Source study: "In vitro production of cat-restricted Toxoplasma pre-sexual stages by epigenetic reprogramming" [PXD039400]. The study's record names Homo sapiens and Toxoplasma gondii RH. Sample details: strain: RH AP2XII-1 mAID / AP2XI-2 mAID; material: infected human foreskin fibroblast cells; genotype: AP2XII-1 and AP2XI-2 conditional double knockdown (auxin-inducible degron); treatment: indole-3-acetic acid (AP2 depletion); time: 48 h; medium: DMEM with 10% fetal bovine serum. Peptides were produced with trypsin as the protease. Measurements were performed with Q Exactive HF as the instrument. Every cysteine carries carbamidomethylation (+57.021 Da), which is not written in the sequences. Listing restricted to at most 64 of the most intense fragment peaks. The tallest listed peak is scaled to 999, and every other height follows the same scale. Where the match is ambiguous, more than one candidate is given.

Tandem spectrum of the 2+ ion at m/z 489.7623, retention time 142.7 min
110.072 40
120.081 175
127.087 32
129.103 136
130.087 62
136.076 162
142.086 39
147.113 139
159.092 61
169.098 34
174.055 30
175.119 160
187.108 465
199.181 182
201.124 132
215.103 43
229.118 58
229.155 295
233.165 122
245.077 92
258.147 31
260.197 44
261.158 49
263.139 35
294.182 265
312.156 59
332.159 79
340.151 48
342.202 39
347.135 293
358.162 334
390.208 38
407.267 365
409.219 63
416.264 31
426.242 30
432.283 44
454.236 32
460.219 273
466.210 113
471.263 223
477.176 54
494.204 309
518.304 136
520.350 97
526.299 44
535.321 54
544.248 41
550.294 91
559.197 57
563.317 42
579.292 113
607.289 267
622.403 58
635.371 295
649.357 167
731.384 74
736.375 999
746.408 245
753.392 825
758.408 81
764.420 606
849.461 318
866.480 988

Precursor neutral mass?
Subtract 1.00728 from the m/z and multiply the result by 2: 977.510 Da.

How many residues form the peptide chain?
8 residues in total.

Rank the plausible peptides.
DVEDILFK
Estimated probability: 0.99

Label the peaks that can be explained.
120.081 is imm(F), 129.103 is y1-H2O, 130.087 is y1-NH3, 147.113 is y1, 187.108 is a2, 215.103 is b2, 294.182 is y2, 340.151 is internal EDI-H2O, 342.202 is internal DIL, 358.162 is internal EDI, 407.267 is y3, 520.350 is y4, 635.371 is y5, 746.408 is y6-H2O, 764.420 is y6